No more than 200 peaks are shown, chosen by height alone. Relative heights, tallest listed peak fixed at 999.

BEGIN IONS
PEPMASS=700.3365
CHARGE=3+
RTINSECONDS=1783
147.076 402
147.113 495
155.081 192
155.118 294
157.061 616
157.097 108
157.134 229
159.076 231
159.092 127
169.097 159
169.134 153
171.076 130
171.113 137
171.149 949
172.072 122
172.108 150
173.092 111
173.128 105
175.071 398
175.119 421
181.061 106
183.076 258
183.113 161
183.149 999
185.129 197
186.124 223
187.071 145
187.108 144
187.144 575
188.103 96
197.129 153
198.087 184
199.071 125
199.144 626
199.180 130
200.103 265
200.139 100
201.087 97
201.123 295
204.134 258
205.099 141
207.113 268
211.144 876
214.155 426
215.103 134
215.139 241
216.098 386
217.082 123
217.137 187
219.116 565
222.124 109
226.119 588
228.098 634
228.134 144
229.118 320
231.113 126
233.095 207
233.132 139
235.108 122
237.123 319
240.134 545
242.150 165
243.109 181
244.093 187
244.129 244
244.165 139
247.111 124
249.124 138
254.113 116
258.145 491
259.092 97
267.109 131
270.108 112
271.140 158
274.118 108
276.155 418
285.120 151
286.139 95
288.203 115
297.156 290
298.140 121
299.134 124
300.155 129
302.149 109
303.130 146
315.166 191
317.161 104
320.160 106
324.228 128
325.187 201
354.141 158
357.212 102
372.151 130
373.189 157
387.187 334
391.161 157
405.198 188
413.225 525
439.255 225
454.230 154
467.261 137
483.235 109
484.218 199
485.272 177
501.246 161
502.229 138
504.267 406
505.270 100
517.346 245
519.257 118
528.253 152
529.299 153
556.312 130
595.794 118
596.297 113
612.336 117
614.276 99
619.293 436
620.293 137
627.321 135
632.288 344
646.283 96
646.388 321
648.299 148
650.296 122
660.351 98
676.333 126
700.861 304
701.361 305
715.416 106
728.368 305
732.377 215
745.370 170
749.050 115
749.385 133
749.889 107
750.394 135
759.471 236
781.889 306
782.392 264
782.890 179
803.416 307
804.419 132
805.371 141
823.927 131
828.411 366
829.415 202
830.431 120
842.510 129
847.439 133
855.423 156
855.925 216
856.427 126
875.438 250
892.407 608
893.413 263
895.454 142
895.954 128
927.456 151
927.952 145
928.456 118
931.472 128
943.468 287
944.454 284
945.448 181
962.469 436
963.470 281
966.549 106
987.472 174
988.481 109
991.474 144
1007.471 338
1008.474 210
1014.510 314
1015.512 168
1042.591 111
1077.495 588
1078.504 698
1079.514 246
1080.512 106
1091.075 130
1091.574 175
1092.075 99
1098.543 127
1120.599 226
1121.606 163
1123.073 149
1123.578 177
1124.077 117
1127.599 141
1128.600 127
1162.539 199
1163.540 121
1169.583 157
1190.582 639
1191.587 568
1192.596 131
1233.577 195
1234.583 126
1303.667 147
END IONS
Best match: SSAGSFGADKLAGM(ox)AIDVEEK
Assignment confidence: high
Modified residues: oxidation on M14
Chemical formula: C88H143N23O34S
Theoretical neutral mass: 2097.9889 Da
Precursor mass error: -0.6 ppm
Intensity explained: 28%
Protein match: Phosphorelay protein LuxU (luxU, B6EGI0)
Residues the ladder does not order: G7-D9, K10-L11, G13-M14
Marked peaks: y1 147.113 | y2 276.155 | y3 405.198 | y4 504.267 | y5 619.293 | y6 732.377 | y7 803.416 | y9 1007.471 | y10 1078.504 | y12^2 660.351 | y15^2 781.889 | y16^2 855.423 | y18^2 927.456 | b2 175.071 | b4 303.130 | y2-H2O 258.145 | y3-H2O 387.187 | y9-CH4SO 943.468 | y10-CH4SO 1014.510 | y11-CH4SO 1127.599 | y15-CH4SO^2 749.889 | y18-CH4SO^2 895.454 | b2-H2O 157.061 | b3-H2O 228.098 | b4-H2O 285.120 | b5-H2O 372.151 | a2 147.076 | SAG-H2O internal 198.087 | SAG internal 216.098 | LAG internal 242.150 | GAD internal 244.093 | AID internal 300.155 | ADK internal 315.166 | DKL internal 357.212 | FGAD internal 391.161 | y4 iso1 505.270 | y5 iso1 620.293 | y15-CH4SO^2 iso1 750.394 | y15^2 iso1 782.392 | y15^2 iso2 782.890 | y7 iso1 804.419 | y16^2 iso1 855.925 | y16^2 iso2 856.427 | y18-CH4SO^2 iso1 895.954 | y18^2 iso1 927.952 | y18^2 iso2 928.456 | y9 iso1 1008.474 | y10-CH4SO iso1 1015.512 | y10 iso1 1079.514 | y10 iso2 1080.512 | y11-CH4SO iso1 1128.600

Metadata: Sample: Aliivibrio salmonicida LFI1238. Digested with trypsin. Mass spectrometer: Q Exactive. Fragmentation method: HCD.